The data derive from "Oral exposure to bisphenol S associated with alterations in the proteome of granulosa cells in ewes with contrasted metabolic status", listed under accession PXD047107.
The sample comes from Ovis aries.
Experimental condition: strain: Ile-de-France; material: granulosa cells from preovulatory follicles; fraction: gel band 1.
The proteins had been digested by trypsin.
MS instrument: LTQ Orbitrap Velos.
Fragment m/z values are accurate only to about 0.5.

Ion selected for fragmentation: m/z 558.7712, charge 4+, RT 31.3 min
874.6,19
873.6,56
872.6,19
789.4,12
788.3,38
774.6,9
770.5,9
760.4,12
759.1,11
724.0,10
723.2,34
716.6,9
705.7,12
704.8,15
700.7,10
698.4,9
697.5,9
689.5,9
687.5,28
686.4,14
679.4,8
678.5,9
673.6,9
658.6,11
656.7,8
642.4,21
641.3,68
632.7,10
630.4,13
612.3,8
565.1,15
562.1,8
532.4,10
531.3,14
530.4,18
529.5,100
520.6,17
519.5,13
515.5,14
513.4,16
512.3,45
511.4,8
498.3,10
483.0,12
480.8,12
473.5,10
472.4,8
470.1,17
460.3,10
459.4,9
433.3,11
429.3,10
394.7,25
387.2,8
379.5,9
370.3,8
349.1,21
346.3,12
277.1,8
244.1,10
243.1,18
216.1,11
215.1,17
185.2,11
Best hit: SKIQKLESDVSTQM(+15.99)EYC(+71.04)R, high
Chemical formula: C92H154N26O34S2
Calculated mass: 2231.0562 Da
Precursor error: -0.2 ppm
Observed mass: 2231.056 Da
Order not shown by the fragments: S1-D9, S11-Q13, C17-R18
Fragment annotation: 349.1 y2+ | 512.3 y3+ | 513.4 y3+ isotope | 515.5 b9++ | 565.1 b10++ | 641.3 y4+ | 642.4 y4+ isotope | 723.2 b13++ | 788.3 y5+ | 789.4 y5+ isotope